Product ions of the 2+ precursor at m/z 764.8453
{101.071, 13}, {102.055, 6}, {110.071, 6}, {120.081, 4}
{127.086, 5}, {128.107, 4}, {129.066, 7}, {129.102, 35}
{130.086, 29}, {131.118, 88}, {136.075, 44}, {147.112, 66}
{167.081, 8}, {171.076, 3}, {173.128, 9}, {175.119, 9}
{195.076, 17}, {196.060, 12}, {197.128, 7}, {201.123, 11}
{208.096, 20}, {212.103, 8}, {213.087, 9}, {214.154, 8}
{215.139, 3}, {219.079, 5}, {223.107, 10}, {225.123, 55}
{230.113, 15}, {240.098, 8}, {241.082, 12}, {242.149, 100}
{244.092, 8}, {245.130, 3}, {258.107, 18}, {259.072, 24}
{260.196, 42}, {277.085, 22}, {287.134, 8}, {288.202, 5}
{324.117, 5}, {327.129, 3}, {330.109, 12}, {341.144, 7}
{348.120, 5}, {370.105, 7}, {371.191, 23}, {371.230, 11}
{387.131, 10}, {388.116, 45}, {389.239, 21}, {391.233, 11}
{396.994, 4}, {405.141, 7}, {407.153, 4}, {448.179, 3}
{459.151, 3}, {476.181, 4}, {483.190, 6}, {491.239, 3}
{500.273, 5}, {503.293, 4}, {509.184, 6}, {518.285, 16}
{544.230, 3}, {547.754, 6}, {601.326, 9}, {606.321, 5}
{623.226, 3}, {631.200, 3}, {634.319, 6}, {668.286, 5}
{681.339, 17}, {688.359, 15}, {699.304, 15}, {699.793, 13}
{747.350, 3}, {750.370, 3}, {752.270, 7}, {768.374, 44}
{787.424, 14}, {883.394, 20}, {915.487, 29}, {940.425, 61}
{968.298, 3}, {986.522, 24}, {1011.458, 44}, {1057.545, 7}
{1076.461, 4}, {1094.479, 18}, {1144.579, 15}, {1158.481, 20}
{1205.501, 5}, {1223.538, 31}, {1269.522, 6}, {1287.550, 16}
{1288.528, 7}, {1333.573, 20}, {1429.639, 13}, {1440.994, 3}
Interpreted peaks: y1 +K (147.112); y2 +I (260.196); y3 +E (389.239); y4 +E (518.285); y5 +Y (681.339); y6 +S (768.374); y7 +D (883.394); y8 +G (940.425); y9 +A (1011.458); y11 +EM(ox) (1287.550); b2 +IQ (242.149); b3 +E (371.191); y1-H2O (129.102); y1-NH3 (130.086); y3-H2O (371.230); y4-H2O (500.273); y6-H2O (750.370); y11-CH4SO (1223.538); y11-H2O (1269.522); y12-H2O++ (699.304); y12-NH3++ (699.793); b2-NH3 (225.123); a2 (214.154); AG internal (129.066); M(ox)A internal (219.079); QE-CO internal (230.113); QE-H2O internal (240.098); AGD internal (244.092); QE internal (258.107); EM(ox)-H2O internal (259.072); EM(ox) internal (277.085); EM(ox)A-H2O internal (330.109); EM(ox)A internal (348.120); QEM(ox)-H2O internal (387.131); QEM(ox) internal (405.141); QEM(ox)A internal (476.181); SYEE internal (509.184); Imm-Q (101.071); Imm-E (102.055); Imm-Y (136.075)
Peptide call: IQEM(ox)AGDSYEEIK (99%)
Chemical formula: C64H101N15O26S | Calculated monoisotopic mass: 1527.6763 Da | Precursor error: -0.2 ppm | Cleavages seen: 11 of 12 | Measured neutral mass: 1527.676 Da | Residues the ladder does not order: I1-Q2

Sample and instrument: enzyme=trypsin. MS/MS acquired on Q Exactive. The software merged each recognised isotope cluster into one peak at charge 1.